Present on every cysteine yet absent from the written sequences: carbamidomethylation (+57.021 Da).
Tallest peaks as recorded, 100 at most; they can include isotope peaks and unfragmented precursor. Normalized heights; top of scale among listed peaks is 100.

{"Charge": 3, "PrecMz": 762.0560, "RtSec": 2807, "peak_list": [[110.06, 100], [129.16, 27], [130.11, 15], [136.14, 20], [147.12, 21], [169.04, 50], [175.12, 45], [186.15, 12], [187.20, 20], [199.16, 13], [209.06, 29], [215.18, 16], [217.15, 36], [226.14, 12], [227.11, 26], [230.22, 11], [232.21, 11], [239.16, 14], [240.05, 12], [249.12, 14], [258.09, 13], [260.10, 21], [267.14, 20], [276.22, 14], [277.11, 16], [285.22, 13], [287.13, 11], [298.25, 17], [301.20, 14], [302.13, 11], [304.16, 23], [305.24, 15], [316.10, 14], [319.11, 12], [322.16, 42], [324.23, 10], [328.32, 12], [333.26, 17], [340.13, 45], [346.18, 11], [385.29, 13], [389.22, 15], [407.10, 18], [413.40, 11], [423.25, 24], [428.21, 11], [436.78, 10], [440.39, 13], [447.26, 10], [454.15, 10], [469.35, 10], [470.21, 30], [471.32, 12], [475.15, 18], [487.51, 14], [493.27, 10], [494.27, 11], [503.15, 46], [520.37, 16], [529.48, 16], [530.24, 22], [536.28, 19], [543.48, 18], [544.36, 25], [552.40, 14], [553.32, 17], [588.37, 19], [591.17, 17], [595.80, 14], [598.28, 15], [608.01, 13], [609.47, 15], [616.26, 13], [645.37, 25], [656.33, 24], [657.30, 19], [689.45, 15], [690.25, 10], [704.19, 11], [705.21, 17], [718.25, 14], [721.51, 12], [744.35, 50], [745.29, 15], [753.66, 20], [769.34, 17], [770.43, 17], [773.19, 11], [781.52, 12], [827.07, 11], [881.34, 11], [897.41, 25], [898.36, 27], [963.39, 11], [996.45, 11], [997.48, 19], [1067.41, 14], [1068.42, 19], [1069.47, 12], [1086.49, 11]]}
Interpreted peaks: y(1) +R = 175.12, y(2) +G = 232.21, y(3) +T = 333.26, y(4) +H = 470.21, y(5) +W = 656.33, y(6) +L = 769.34, y(7) +Q = 897.41, y(8) +V = 996.45, y(9) +A = 1067.41, b(10)²⁺ = 475.15, b(11) +H = 1086.49, b(12)²⁺ +M = 609.47, a(2) = 187.20, Imm-H = 110.06, y(4)+i = 471.32
Potential peptides:
#1 ITQGVHAQGGHMAVQLWHTGR (99%)
Mods: none
Formula: C99H154N34O27S
Monoisotopic mass: 2283.1443 Da
Intensity explained: 20%
Stretches of unproven order: I1-G10

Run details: Sample: Salmonella phage SPN3US. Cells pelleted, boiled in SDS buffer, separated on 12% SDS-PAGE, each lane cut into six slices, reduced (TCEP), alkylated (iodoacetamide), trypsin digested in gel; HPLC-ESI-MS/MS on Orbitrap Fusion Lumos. Recorded for this sample: material: cells; medium: M9CA medium with glucose. The digest was prepared with trypsin. Tandem mass spectra were obtained on Orbitrap Fusion Lumos. Fragment m/z values are accurate only to about 0.5.